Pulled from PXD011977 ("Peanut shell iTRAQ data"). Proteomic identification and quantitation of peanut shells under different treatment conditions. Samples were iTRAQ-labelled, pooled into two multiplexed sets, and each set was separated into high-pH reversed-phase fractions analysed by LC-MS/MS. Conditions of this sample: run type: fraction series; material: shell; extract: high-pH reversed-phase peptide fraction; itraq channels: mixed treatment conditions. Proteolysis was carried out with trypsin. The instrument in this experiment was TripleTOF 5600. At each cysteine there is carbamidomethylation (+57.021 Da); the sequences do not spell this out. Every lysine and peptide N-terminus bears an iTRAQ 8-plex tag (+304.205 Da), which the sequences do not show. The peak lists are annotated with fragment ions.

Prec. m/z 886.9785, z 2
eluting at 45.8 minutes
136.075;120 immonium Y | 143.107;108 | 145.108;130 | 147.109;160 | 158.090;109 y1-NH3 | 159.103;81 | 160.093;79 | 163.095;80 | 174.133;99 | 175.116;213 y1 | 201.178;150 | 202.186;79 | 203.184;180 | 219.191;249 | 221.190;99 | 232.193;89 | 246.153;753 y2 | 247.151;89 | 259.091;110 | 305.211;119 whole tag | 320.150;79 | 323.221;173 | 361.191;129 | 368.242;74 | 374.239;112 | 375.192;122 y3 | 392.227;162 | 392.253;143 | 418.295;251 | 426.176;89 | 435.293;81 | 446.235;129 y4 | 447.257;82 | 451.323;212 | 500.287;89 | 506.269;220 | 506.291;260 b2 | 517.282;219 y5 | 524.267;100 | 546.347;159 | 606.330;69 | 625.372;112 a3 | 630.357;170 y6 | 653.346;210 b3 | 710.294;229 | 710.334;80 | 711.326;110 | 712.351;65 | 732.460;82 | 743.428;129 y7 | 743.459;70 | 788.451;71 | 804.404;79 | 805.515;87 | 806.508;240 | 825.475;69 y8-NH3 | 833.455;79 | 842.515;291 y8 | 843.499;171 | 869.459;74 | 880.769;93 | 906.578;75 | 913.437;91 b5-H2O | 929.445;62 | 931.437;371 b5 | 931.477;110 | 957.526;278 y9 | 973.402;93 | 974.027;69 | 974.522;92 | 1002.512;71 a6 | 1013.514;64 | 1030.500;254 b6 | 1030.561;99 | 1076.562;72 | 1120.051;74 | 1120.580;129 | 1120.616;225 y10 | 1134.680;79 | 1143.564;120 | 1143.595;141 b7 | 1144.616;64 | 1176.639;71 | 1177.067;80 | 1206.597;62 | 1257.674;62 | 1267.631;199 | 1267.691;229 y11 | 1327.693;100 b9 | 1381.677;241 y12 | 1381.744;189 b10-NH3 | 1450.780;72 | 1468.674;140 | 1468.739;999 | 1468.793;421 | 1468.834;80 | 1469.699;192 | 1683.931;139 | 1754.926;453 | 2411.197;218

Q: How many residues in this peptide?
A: It has 13 residues.

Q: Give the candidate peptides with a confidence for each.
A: SNFYDVLLAAEAR, confident, 99%

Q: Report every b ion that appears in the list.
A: b2, b3, b5, b6, b7 and b9.

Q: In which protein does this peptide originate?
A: Ribonuclease (Ahy_B08g089080, A0A444XWM2), residues 533 to 545.